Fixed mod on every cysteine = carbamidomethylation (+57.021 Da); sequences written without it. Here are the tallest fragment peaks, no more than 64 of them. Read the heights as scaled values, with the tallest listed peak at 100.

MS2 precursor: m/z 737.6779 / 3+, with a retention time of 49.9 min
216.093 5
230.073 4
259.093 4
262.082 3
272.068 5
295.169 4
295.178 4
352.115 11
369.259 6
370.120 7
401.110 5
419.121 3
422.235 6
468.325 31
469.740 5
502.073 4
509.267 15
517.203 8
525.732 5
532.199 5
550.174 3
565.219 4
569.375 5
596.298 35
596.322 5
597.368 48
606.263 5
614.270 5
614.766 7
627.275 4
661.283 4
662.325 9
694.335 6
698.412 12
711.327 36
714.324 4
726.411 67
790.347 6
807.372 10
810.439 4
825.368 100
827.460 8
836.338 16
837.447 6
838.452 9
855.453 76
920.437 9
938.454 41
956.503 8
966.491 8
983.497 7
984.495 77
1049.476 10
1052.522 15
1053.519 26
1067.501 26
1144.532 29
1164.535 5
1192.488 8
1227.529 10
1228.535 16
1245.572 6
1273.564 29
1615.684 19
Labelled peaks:
y3 +QFK	422.235
y4 +S	509.267
y5 +S	596.298
y6 +D	711.327
y7 +N	825.368
y8 +L	938.454
y9 +E	1067.501
y10 +C	1227.529
y10(2+)	614.270
b3 +RVL	369.259
b4 +V	468.325
b5 +E	597.368
b6 +E	726.411
b7 +E	855.453
b8 +E	984.495
b9 +C	1144.532
b10 +E	1273.564
y7-H2O	807.372
y8-H2O	920.437
y9-H2O	1049.476
y9-NH3(2+)	525.732
b7-H2O	837.447
b8-H2O	966.491
a5	569.375
a6	698.412
a7	827.460
a8	956.503
a10	1245.572
internal-EE	259.093
internal-EEC-H2O	401.110
internal-EEC	419.121
internal-CELN	517.203
Top hit: RVLVEEEECELNDSSQFK
Posterior probability: 0.99
PTMs: only the fixed ones
Monoisotopic mass: 2210.0161 Da
Precursor mass error: -1.9 ppm
Explained intensity: 76%
Cleavages seen: 13 of 17
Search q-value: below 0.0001
Precursor neutral mass: 2210.012 Da
Residues whose order the peaks leave open: R1-L3, Q16-K18

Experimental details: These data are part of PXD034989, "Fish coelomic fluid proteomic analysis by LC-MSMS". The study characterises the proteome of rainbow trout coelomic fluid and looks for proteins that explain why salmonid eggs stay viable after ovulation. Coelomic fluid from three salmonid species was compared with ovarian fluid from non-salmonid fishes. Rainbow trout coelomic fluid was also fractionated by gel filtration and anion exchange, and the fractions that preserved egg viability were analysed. Enzyme used for proteolysis: trypsin. Instrument | timsTOF Pro.